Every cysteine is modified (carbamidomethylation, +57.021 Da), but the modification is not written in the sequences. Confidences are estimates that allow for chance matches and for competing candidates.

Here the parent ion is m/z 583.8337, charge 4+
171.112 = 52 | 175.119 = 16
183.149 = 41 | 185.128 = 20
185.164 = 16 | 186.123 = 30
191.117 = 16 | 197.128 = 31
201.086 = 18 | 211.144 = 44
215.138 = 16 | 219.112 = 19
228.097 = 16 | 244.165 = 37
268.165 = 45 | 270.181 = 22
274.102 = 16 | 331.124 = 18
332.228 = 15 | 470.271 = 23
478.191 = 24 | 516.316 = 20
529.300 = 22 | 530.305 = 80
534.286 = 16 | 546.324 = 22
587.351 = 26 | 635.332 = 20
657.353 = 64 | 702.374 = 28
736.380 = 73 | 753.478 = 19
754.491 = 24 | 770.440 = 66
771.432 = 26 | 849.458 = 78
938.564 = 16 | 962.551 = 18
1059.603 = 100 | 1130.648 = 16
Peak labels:
mz,ion
332.228,y3
534.286,y5
635.332,y6
736.380,y7
849.458,y8
962.551,y9
1059.603,y10
530.305,y10²⁺
1130.648,y11
529.300,b5
657.353,b6
770.440,b7
183.149,internal PL-CO
185.128,internal AL
186.123,internal GK
191.117,internal FA-CO
197.128,internal LT-H2O
211.144,internal PL
215.138,internal LT
219.112,internal FA
Match: KLESAQLFALTAPLITTSDGKK - very high
Mods: none
Molecular formula: C105H178N26O33
Calculated monoisotopic mass: 2331.3050 Da
Backbone bonds with an ion: 11 of 21

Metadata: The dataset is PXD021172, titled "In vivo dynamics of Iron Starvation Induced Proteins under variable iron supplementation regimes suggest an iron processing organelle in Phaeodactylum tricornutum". The sample material stems from Phaeodactylum tricornutum. Recorded for this sample: material: cells. Proteins were subjected to digestion with trypsin. The mass spectrometer used for acquisition was Q Exactive Plus.